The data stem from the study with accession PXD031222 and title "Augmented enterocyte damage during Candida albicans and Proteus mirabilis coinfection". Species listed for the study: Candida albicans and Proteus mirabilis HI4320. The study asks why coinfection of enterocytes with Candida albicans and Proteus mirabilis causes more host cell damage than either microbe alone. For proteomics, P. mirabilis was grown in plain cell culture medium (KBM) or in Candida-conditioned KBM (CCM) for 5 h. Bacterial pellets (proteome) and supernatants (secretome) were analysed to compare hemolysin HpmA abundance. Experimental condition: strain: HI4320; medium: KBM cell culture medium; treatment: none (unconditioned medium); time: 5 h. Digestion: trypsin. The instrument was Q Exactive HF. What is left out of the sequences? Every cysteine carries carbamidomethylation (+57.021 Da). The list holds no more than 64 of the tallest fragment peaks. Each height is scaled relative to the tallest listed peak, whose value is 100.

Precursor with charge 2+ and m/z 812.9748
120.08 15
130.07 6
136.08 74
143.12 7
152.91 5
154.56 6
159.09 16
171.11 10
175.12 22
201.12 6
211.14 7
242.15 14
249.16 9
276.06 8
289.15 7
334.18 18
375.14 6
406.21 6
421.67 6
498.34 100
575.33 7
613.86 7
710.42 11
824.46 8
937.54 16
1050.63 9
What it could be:
- VAYLQIINPDPLIR (confidence 99%)
PTMs: none | Error: +0.1 ppm | Intensity explained: 75% | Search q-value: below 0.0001 | Source protein: Peptidoglycan D,D-transpeptidase FtsI (ftsI, B4F117) | Residues: 51-64 | Precursor neutral mass: 1623.935 Da | Residues the ladder does not order: V1-A2, L4-Q5, P9-D10, P11-I13
Assigned peaks: Imm-Y at 136.08, a2 at 143.12, b2 at 171.11, y1 at 175.12, int PL at 211.14, int LQ at 242.15, b3 at 334.18, y4 at 498.34, b5 at 575.33, y6 at 710.42, y7 at 824.46, y8 at 937.54, y9 at 1050.63